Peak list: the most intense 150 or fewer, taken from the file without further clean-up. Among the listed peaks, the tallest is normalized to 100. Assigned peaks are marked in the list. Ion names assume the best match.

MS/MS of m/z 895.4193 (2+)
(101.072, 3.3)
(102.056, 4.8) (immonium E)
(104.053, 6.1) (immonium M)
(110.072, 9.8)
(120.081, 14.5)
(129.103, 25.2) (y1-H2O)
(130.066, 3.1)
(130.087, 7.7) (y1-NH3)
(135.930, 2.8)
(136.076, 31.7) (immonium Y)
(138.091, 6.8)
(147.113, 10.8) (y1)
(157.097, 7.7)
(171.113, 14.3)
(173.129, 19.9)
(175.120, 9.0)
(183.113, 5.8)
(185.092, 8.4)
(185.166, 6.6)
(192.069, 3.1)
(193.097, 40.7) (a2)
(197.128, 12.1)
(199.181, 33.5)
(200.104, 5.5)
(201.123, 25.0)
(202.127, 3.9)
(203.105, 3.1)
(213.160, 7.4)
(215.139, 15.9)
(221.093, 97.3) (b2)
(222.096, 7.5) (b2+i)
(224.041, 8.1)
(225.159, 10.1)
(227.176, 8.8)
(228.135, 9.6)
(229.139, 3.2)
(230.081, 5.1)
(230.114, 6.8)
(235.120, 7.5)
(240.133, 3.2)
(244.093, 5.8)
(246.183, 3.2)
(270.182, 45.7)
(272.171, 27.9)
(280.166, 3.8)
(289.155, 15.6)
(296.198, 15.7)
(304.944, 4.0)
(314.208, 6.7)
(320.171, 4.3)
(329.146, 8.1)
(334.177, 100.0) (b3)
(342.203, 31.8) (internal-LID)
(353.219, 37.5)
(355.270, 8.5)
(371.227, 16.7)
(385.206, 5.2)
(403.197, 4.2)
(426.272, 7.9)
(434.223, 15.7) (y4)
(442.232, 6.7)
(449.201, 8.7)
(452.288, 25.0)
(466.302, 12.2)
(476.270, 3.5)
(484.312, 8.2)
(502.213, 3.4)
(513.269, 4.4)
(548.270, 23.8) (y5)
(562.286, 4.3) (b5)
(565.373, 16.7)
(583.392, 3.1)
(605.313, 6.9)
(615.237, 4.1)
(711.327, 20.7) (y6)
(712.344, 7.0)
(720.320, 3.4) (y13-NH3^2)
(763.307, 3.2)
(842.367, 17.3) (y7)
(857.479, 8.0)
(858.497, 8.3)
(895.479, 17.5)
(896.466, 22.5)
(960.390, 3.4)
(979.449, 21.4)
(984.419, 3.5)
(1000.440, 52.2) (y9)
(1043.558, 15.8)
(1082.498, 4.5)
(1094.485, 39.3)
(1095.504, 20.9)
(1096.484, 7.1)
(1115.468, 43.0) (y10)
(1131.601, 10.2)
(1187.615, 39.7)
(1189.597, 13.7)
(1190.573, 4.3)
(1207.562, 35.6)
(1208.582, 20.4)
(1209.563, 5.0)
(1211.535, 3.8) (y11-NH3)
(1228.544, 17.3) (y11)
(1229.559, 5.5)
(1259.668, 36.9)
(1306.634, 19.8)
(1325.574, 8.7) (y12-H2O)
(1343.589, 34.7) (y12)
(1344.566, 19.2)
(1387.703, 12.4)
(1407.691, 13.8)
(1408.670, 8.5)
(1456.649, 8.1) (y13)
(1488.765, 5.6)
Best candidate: GYLIDLDGTMYNGTEK
Posterior probability: 99%
Modified residues: none; Precursor mass error: +0.0 ppm; Bond coverage: 11 of 15; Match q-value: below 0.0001; Observed mass: 1788.824 Da

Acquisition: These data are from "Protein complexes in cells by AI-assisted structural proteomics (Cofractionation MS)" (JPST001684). Organism(s): Bacillus subtilis subsp. subtilis str. 168. Conditions of this sample: strain: 168. Protein digestion was performed with trypsin. MS/MS acquired on Q Exactive.